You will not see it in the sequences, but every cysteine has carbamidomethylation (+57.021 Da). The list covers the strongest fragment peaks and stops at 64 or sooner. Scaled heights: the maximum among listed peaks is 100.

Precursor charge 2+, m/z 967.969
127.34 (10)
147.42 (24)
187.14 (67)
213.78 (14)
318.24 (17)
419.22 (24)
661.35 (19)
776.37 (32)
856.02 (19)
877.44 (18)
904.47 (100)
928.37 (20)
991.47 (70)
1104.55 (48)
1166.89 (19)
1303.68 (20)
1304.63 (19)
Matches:
1. TIEGSGSAQINTN(deam)ELSGGAK - 0.90
Monoisotopic mass: 1933.9229 Da
Explained intensity: 51%
Backbone bonds with an ion: 6 of 19
Order not fixed by the main ion series: T1-Q9, E14-L15, S16-K20
Peak assignments: 187.14: a2, 419.22: y5, 661.35: y7, 776.37: y8, 877.44: y9, 991.47: y10, 1104.55: y11

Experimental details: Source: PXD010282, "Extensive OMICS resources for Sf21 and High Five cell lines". Organisms in this study: Spodoptera frugiperda and Trichoplusia ni. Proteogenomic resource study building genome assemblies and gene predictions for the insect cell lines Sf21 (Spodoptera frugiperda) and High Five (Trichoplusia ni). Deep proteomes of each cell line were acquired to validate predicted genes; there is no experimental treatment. Sample conditions: strain: High Five; material: cells; extract: tryptic peptides, high pH reversed-phase prefractionated; method: MaxQuant Andromeda peak list, HCD FTMS. Protease for the digest: trypsin. Multiply charged fragments may be listed at their singly charged m/z, since the data were charge-deconvoluted.